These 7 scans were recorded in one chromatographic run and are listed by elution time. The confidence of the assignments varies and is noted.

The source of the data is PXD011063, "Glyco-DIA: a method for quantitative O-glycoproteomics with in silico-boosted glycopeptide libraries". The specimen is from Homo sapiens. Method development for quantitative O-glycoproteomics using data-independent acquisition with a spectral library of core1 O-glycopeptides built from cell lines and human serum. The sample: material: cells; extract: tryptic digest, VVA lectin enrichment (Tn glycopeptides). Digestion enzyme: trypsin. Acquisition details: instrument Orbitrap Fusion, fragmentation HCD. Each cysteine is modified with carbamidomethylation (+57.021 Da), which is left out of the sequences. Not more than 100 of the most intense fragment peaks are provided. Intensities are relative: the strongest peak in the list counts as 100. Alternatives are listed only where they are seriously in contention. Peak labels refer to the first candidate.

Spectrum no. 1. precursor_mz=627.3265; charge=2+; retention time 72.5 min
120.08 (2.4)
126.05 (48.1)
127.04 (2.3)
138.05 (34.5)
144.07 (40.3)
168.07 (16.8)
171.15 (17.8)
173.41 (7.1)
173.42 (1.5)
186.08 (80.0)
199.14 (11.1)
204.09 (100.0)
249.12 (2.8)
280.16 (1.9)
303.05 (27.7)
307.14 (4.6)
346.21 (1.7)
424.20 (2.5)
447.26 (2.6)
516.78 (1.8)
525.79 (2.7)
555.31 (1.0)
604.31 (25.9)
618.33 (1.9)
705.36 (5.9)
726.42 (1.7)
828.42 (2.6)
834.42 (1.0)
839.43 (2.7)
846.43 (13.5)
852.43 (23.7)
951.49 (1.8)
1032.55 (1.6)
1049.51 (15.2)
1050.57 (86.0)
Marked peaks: 120.08 -> F immonium | 138.05 -> HexNAc fragment | 144.07 -> HexNAc fragment | 168.07 -> HexNAc-2H2O | 171.15 -> a(2) | 186.08 -> HexNAc-H2O | 199.14 -> b(2) | 204.09 -> HexNAc | 249.12 -> internal FT | 307.14 -> y(2) | 346.21 -> b(3) | 447.26 -> b(4) | 525.79 -> Y0 2+ | 604.31 -> y(5) | 705.36 -> y(6) | 726.42 -> b(7)-H2O | 834.42 -> y(7)-H2O | 852.43 -> y(7) | 951.49 -> y(8) | 1050.57 -> Y0
Peptide call: VVFTPSICK and O-linked sugar of composition HexNAc1 (+203.079 Da), position not fixed by the fragments, probability 0.90

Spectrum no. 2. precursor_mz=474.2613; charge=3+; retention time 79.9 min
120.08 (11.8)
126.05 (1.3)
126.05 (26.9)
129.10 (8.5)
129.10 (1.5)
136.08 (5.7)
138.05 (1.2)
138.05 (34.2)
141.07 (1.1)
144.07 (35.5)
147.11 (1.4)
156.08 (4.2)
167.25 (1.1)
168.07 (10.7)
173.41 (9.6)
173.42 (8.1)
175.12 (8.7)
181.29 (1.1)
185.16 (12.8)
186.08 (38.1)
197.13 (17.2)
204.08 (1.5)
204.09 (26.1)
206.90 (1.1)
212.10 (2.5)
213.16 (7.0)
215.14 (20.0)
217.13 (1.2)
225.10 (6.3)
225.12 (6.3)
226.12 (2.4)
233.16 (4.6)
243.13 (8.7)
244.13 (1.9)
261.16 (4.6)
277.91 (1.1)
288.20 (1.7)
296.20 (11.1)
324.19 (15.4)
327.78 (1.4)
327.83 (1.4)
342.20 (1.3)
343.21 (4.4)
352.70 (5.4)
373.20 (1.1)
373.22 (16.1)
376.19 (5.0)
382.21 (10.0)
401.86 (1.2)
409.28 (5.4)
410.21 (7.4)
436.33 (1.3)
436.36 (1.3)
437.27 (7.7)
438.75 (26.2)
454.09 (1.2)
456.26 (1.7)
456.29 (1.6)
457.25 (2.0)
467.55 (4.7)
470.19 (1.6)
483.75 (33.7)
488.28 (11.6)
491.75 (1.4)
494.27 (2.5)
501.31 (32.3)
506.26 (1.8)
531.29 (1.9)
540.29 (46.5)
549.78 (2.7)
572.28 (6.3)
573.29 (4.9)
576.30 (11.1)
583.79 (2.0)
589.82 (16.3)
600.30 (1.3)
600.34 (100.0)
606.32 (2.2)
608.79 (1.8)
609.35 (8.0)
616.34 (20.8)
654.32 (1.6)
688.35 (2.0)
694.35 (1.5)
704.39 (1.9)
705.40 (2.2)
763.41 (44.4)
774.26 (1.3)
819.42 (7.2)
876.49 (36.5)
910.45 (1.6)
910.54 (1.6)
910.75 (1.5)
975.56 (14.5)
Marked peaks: 120.08 -> F immonium | 138.05 -> HexNAc fragment | 144.07 -> HexNAc fragment | 168.07 -> HexNAc-2H2O | 175.12 -> y(1) | 185.16 -> internal IV-CO | 186.08 -> HexNAc-H2O | 204.09 -> HexNAc | 213.16 -> internal IV | 215.14 -> a(2) | 225.12 -> b(2)-H2O | 233.16 -> internal LF-CO | 243.13 -> b(2) | 244.13 -> internal DK | 261.16 -> internal LF | 324.19 -> b(3)-H2O | 342.20 -> b(3) | 373.20 -> y(6)-H2O 2+ | 373.22 -> y(3) | 376.19 -> internal LFD | 382.21 -> y(6) 2+ | 437.27 -> b(4)-H2O | 438.75 -> y(7) 2+ | 488.28 -> y(8) 2+ | 501.31 -> y(4) | 609.35 -> Y0 2+ | 616.34 -> y(5) | 763.41 -> y(6) | 876.49 -> y(7) | 975.56 -> y(8)
Peptide call: EIVLFDKPT(O-HexNAc1)R, probability 0.90
Molecular formula: C64H105N15O21
Error: +0.8 ppm
Stretches of unproven order: E1-I2, P8-T9

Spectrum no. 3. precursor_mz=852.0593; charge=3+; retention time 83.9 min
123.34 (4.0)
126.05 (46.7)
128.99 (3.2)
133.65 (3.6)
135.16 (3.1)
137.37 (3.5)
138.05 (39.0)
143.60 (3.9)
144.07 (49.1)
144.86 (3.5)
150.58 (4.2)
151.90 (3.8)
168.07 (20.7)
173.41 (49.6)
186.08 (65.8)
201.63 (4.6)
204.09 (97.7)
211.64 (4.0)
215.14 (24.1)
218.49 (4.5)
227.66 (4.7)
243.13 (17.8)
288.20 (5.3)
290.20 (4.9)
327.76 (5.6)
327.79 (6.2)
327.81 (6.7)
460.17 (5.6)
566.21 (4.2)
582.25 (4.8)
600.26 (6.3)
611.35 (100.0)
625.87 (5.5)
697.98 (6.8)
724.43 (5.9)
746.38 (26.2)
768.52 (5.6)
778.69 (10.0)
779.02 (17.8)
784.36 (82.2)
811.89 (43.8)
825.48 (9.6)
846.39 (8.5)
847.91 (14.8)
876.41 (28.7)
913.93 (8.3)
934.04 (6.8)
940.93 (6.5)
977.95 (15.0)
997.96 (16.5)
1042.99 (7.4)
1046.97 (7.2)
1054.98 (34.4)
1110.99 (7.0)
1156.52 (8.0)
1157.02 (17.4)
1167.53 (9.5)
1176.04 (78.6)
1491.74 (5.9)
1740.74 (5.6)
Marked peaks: 138.05 -> HexNAc fragment | 144.07 -> HexNAc fragment | 168.07 -> HexNAc-2H2O | 186.08 -> HexNAc-H2O | 204.09 -> HexNAc | 215.14 -> a(2) | 243.13 -> b(2) | 288.20 -> y(2) | 582.25 -> b(5)-H2O | 600.26 -> b(5) | 611.35 -> y(5) | 724.43 -> y(6) | 746.38 -> y(13) 2+ | 784.36 -> Y0 3+ | 811.89 -> y(14) 2+ | 825.48 -> y(7) | 876.41 -> y(15) 2+ | 940.93 -> y(16) 2+ | 997.96 -> y(17) 2+ | 1054.98 -> y(18) 2+ | 1110.99 -> y(19)-NH3 2+ | 1176.04 -> Y0 2+ | 1491.74 -> y(13) | 1740.74 -> b(15)
Peptide call: LENNEEMGDEEVHT(O-HexNAc1)IPPELR, probability 0.90
Molecular formula: C106H168N28O43S
Error: +0.8 ppm
Stretches of unproven order: L1-E2, G8-H13, P16-E18, L19-R20

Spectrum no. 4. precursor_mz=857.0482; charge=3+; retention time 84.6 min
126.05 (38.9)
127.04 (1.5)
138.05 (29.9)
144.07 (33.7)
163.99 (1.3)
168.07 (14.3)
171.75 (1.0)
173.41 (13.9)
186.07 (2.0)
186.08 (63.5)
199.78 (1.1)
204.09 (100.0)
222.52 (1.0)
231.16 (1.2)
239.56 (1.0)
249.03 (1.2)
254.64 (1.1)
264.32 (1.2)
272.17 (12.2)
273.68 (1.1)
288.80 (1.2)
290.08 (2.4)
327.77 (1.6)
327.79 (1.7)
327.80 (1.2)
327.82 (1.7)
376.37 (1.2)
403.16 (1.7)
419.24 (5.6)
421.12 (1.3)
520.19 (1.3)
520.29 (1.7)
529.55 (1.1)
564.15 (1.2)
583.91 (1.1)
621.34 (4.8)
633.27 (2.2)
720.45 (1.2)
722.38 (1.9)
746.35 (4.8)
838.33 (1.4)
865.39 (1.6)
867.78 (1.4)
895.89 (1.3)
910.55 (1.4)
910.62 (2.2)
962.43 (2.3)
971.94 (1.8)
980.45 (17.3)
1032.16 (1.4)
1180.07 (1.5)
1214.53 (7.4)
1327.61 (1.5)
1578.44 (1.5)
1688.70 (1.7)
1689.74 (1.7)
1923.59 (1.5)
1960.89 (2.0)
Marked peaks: 138.05 -> HexNAc fragment | 144.07 -> HexNAc fragment | 168.07 -> HexNAc-2H2O | 186.08 -> HexNAc-H2O | 204.09 -> HexNAc | 272.17 -> y(2) | 290.08 -> internal CE | 403.16 -> internal CEL | 419.24 -> y(3) | 421.12 -> internal MCE | 520.19 -> b(4) | 520.29 -> y(4) | 621.34 -> y(5) | 633.27 -> b(5) | 722.38 -> y(6) | 746.35 -> b(6) | 865.39 -> y(14) 2+ | 980.45 -> Y0 2+ | 1214.53 -> y(10) | 1327.61 -> y(11) | 1688.70 -> b(14)
Peptide call: VMCELIDM(ox)ETTTTFPR plus O-linked sugar of composition HexNAc3 (+609.238 Da), site not determined, probability 0.90

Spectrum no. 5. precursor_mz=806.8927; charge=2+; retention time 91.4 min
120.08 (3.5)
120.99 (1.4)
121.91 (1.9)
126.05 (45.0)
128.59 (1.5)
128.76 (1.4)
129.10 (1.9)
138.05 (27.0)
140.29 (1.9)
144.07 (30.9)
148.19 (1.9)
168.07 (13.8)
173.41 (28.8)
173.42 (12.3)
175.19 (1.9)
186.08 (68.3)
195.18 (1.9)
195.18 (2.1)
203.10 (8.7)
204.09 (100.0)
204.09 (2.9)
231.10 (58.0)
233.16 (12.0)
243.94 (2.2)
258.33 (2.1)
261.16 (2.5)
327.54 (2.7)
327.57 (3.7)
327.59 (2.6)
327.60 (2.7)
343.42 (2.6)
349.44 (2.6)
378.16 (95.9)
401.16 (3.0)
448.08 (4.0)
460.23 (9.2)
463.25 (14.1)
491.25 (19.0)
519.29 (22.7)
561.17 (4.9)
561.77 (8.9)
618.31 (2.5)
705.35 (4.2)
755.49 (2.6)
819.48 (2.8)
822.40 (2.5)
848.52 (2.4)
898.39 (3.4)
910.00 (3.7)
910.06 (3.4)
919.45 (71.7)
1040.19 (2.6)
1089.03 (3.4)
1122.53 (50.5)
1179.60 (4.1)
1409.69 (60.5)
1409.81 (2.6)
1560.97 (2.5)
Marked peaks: 120.08 -> F immonium | 129.10 -> y(1)-H2O | 138.05 -> HexNAc fragment | 144.07 -> HexNAc fragment | 168.07 -> HexNAc-2H2O | 186.08 -> HexNAc-H2O | 203.10 -> a(2) | 204.09 -> HexNAc | 231.10 -> b(2) | 233.16 -> internal FI-CO | 261.16 -> internal FI | 378.16 -> b(3) | 401.16 -> internal PSTD | 460.23 -> y(8) 2+ | 463.25 -> a(4) | 491.25 -> b(4) | 519.29 -> y(4) | 705.35 -> Y0 2+ | 822.40 -> y(7) | 919.45 -> y(8) | 1179.60 -> y(10) | 1409.69 -> Y0
Peptide call: TEFIPSTDPFQK with O-linked sugar of composition HexNAc1 (+203.079 Da); the site is not settled, probability 0.90

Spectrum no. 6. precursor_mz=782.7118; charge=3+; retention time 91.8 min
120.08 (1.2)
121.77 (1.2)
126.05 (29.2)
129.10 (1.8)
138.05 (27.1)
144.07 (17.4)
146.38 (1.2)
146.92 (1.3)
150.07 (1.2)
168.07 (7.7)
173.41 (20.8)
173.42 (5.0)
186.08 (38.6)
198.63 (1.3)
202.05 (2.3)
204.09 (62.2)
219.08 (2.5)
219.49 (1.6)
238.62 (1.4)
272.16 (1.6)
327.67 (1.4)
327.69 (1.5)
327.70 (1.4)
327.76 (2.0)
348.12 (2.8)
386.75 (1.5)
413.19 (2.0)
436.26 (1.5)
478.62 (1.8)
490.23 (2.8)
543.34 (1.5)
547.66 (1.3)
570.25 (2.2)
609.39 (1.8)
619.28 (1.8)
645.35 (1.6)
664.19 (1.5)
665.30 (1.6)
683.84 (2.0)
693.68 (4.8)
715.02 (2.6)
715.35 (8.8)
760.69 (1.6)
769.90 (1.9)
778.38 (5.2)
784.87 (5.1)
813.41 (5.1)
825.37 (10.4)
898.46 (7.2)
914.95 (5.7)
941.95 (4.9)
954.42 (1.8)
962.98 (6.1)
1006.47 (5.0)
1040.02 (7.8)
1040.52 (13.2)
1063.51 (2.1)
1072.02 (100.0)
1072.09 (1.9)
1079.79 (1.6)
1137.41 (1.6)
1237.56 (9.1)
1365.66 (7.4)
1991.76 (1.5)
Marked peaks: 120.08 -> F immonium | 138.05 -> HexNAc fragment | 144.07 -> HexNAc fragment | 168.07 -> HexNAc-2H2O | 186.08 -> HexNAc-H2O | 204.09 -> HexNAc | 219.08 -> b(2) | 348.12 -> b(3) | 413.19 -> y(8) 2+ | 570.25 -> y(5) | 619.28 -> y(12) 2+ | 665.30 -> b(6) | 715.02 -> Y0 3+ | 778.38 -> b(7) | 813.41 -> y(15) 2+ | 825.37 -> y(8) | 898.46 -> y(17) 2+ | 941.95 -> b(18) 2+ | 954.42 -> y(9) | 962.98 -> y(18) 2+ | 1006.47 -> b(19) 2+ | 1072.02 -> Y0 2+ | 1237.56 -> y(12) | 1365.66 -> y(13)
Peptide call: AM(ox)EGIFIKPSVEPSAGHDEL with O-linked sugar of composition HexNAc1 (+203.079 Da) (unlocalised), probability 0.90

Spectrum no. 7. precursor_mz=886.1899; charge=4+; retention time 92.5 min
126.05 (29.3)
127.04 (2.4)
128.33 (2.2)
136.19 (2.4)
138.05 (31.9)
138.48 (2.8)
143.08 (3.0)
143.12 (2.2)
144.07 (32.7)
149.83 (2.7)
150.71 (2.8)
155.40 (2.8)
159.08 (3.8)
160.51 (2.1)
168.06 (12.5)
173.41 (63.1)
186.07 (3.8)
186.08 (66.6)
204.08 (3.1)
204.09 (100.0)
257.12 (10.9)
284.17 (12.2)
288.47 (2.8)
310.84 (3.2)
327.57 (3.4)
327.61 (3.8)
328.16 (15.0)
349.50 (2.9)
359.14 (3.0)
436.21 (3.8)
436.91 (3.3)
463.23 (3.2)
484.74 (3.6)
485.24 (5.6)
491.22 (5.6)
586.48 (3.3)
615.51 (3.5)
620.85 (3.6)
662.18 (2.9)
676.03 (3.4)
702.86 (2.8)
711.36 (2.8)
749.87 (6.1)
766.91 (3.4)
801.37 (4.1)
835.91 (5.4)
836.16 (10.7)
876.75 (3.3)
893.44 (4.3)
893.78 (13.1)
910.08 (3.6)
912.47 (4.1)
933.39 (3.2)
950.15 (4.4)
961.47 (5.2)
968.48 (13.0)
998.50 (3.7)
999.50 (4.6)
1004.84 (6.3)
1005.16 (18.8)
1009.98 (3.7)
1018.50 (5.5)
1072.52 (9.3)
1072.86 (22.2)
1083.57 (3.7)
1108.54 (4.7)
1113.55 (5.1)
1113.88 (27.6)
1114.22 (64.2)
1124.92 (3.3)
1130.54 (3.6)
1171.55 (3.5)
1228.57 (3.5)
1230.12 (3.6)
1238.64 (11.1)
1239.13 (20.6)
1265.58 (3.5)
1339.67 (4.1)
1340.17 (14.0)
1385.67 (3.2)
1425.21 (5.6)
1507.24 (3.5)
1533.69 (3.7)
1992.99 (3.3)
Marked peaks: no assignments
Peptide call: no reliable match